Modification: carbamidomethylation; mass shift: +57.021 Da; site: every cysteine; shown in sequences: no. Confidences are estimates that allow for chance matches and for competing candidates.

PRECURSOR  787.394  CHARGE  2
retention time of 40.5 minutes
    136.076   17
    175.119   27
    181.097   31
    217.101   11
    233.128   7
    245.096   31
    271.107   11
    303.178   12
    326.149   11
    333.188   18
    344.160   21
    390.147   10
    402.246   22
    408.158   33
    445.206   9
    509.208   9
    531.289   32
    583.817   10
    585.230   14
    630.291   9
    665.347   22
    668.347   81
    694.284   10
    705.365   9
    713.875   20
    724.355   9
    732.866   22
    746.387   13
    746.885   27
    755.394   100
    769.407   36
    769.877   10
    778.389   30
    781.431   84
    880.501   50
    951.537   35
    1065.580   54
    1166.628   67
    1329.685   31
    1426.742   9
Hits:
1) M[Oxidation]PYTNAVIHEVQR [high, 99%]
Modified residues: oxidation on M1
Calculated mass: 1572.7719 Da
Bond coverage: 12 of 12
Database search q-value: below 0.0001
Order not fixed by the main ion series: none
Peak assignments:
    136.076   17 (immonium Y)
    175.119   27 (y1)
    181.097   31 (b2-CH4SO)
    217.101   11 (a2)
    233.128   7 (n/a)
    245.096   31 (b2)
    271.107   11 (n/a)
    303.178   12 (y2)
    326.149   11 (n/a)
    333.188   18 (n/a)
    344.160   21 (b3-CH4SO)
    390.147   10 (b3-H2O)
    402.246   22 (y3)
    408.158   33 (b3)
    445.206   9 (b4-CH4SO)
    509.208   9 (b4)
    531.289   32 (y4)
    583.817   10 (y10 2+)
    585.230   14 (n/a)
    630.291   9 (b6-CH4SO)
    665.347   22 (y11 2+)
    668.347   81 (y5)
    694.284   10 (b6)
    705.365   9 (y12-NH3 2+)
    713.875   20 (y12 2+)
    724.355   9 (n/a)
    732.866   22 (n/a)
    746.387   13 (n/a)
    746.885   27 (n/a)
    755.394   100 (parent-CH4SO 2+)
    769.407   36 (n/a)
    769.877   10 (n/a)
    778.389   30 (parent-H2O 2+)
    781.431   84 (y6)
    880.501   50 (y7)
    951.537   35 (y8)
    1065.580   54 (y9)
    1166.628   67 (y10)
    1329.685   31 (y11)
    1426.742   9 (y12)

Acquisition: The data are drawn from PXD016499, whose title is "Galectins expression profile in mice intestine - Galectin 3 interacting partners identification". Source species: Mus musculus. Proteins were digested with trypsin. The method of fragmentation was HCD.